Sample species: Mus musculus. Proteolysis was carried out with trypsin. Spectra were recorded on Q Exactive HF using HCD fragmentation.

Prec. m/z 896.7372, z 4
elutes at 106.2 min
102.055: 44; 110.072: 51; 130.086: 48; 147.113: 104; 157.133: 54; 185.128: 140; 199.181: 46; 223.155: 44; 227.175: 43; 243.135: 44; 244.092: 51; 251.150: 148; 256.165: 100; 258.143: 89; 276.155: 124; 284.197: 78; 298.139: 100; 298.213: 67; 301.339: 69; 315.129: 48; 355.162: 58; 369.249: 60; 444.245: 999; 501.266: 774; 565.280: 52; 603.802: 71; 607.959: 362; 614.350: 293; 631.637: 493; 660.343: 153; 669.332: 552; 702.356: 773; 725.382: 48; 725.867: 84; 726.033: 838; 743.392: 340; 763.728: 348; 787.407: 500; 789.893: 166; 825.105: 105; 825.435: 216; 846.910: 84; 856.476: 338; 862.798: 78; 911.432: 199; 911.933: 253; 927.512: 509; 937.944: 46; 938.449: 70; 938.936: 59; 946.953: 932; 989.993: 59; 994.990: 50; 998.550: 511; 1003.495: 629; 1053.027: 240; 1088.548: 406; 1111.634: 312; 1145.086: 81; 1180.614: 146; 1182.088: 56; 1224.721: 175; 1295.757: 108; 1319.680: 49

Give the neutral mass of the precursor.
The m/z less the proton mass (1.00728), all multiplied by 4, is 3582.920 Da.

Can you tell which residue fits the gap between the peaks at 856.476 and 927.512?
Peak-to-peak difference 71.036; matches alanine (A), residue mass 71.037.

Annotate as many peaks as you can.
{"y1 +K": 147.113, "y2 +E": 276.155, "y4 +PA": 444.245, "y5 +G": 501.266, "y6 +L": 614.350, "y7 +E": 743.392, "y8 +L": 856.476, "y9 +A": 927.512, "y10 +A": 998.550, "y11 +I": 1111.634, "y12 +L": 1224.721, "y13 +A": 1295.757, "b2 +HL": 251.150, "b11^2+": 603.802, "b12 +I": 1319.680, "b12^2+": 660.343, "b13^2+ +M": 725.867, "b14^2+ +Q": 789.893, "b15^2+ +N": 846.910, "b16^2+ +E": 911.432, "b16^3+": 607.959, "b17^2+ +A": 946.953, "b17^3+": 631.637, "b18^2+ +L": 1003.495, "b18^3+": 669.332, "b19^2+ +V": 1053.027, "b19^3+": 702.356, "b20^2+ +A": 1088.548, "b20^3+": 726.033, "b21^2+ +L": 1145.086, "b21^3+": 763.728, "b22^2+ +A": 1180.614, "b22^3+": 787.407, "b23^3+ +L": 825.105, "b24^3+ +I": 862.798, "y1-NH3": 130.086, "y2-H2O": 258.143, "y7-H2O": 725.382, "b17-H2O^2+": 937.944, "b18-NH3^2+": 994.990, "a2": 223.155, "internal AL-CO": 157.133, "internal AL": 185.128, "internal LI-CO": 199.181, "internal LI": 227.175, "internal LE": 243.135, "internal NE": 244.092, "internal ALA": 256.165, "internal ALV": 284.197, "internal PAE": 298.139, "internal LAL": 298.213, "internal NEA": 315.129, "internal GPAE": 355.162, "internal ALAL": 369.249, "immonium E": 102.055, "immonium H": 110.072, "b23^3+ isotope": 825.435, "b16^2+ isotope": 911.933, "b17-H2O^2+ isotope": 938.449}

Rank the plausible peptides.
HLVTMATSEHVIMQNEALVALALIAALELGPAEK 99%

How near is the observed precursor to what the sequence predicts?
The m/z calculates to 896.7361, so the error is +1.2 ppm.

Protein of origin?
Rap1 GTPase-GDP dissociation stimulator 1 (Rap1gds1, E9Q912), residues 494 to 527.

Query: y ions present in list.
y1, y2, y4, y5, y6, y7, y8, y9, y10, y11, y12 and y13.

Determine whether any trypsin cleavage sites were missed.
No, none.